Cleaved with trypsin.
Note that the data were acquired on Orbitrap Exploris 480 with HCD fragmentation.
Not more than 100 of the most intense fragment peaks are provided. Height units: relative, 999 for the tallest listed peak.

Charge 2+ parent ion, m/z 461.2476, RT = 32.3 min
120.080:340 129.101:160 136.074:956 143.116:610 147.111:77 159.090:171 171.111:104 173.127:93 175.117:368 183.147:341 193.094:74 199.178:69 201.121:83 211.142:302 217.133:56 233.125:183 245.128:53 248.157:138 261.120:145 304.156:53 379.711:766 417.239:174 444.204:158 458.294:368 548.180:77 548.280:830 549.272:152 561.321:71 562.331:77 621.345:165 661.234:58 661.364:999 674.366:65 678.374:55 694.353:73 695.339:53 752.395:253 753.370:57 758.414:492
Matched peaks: y1 +R = 175.117; y2 +E = 304.156; y3 +I = 417.239; y4 +M = 548.280; y5 +L = 661.364; y6 +P = 758.414; y6^2+ = 379.711; b2 +YP = 261.120; a2 = 233.125; PL-CO internal = 183.147; PL internal = 211.142; LM-CO internal = 217.133; LM internal = 245.128; imm Y = 136.074
Peptide call: YPLMIER (99%)
Modified residues: none
Chemical formula: C42H68N10O11S
Theoretical neutral mass: 920.4790 Da
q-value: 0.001
Neutral mass: 920.481 Da